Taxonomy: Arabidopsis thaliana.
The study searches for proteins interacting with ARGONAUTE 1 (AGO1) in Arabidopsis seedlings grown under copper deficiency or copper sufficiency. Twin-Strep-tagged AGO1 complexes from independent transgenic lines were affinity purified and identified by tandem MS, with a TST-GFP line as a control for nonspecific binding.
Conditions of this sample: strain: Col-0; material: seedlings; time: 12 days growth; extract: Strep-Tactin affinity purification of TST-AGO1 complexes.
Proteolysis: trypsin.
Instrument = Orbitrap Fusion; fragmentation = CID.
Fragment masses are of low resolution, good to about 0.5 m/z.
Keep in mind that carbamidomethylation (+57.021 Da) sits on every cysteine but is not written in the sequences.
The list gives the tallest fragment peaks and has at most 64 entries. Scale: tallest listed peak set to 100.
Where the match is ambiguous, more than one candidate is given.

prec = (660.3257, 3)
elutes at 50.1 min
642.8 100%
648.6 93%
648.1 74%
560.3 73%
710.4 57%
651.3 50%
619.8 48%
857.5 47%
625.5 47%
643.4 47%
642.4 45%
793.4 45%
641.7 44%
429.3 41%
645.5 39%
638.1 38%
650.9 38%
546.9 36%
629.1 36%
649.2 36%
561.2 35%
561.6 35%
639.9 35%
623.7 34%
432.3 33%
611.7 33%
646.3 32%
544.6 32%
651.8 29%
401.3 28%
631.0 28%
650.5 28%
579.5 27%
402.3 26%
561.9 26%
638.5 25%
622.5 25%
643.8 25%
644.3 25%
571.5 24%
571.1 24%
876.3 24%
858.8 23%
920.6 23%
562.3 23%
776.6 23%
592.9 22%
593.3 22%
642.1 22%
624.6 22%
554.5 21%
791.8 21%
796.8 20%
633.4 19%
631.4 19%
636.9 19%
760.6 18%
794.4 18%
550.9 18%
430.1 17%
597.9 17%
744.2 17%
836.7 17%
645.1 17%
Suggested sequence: [Acetyl]-M[Oxidation]SGLLLAYVDGRDEPER
P(correct): 45%
Other possibilities: none close
What each peak is:
ion	m/z
y3 or y6++	401.3
b5	560.3
b5 M+1	561.2
b10++	561.6
y12++	710.4